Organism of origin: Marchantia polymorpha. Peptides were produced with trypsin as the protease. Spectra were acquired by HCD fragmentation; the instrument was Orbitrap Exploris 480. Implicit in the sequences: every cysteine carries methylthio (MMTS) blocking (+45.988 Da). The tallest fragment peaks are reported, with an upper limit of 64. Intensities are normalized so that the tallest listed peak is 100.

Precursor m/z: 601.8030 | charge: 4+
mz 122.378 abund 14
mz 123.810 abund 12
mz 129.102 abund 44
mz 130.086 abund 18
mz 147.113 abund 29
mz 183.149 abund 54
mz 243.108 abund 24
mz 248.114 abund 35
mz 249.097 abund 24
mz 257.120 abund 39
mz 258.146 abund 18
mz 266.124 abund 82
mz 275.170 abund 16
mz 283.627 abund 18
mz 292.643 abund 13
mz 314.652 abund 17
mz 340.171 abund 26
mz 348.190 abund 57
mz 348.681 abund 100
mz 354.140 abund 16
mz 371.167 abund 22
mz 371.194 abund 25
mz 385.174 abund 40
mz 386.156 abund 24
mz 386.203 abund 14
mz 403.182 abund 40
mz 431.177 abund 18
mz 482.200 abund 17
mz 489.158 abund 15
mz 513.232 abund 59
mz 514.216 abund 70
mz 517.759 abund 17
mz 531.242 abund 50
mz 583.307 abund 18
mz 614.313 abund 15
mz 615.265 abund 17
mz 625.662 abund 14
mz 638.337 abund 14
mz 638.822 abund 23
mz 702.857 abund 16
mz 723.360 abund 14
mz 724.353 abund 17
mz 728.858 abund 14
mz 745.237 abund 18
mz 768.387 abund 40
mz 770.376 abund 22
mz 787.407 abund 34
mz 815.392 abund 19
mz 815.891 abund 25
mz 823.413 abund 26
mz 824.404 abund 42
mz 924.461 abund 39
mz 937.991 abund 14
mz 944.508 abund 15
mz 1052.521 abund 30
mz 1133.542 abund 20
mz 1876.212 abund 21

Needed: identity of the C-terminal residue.
K, that is, lysine.

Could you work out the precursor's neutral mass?
Subtract 1.00728 from the m/z and multiply the result by 4: 2403.183 Da.

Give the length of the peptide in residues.
The peptide is 19 residues long.

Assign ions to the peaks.
y1 147.113, y2 275.170, y6 787.407, y7 924.461, y8 1052.521, y9²⁺ 583.307, y12²⁺ 768.387, b2 266.124, b3 403.182, b4 531.242, b5²⁺ 314.652, b6²⁺ 371.194, y1-H2O 129.102, y1-NH3 130.086, y2-NH3 258.146, y3-NH3 386.203, y6-NH3 770.376, y10-NH3²⁺ 638.822, y11-NH3²⁺ 702.857, b2-H2O 248.114, b2-NH3 249.097, b3-H2O 385.174, b3-NH3 386.156, b4-H2O 513.232, b4-NH3 514.216, b4-H2O²⁺ 257.120, b6-H2O 723.360, b6-NH3 724.353, internal QN 243.108, internal QNQ 371.167

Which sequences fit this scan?
QHHQPIQNQQLQHQQQQQK
Match confidence: 99%

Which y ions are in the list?
y1, y2, y6, y7, y8, y9 and y12.

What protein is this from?
protein-serine/threonine phosphatase (AXG93_2779s1160, A0A176W3E7), residues 114 to 132 (shared; other genes: 1).

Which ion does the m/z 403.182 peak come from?
The m/z 403.182 peak is b3, meaning the first 3 residues (QHH), charge 1+.

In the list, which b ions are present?
b2, b3, b4, b5 and b6.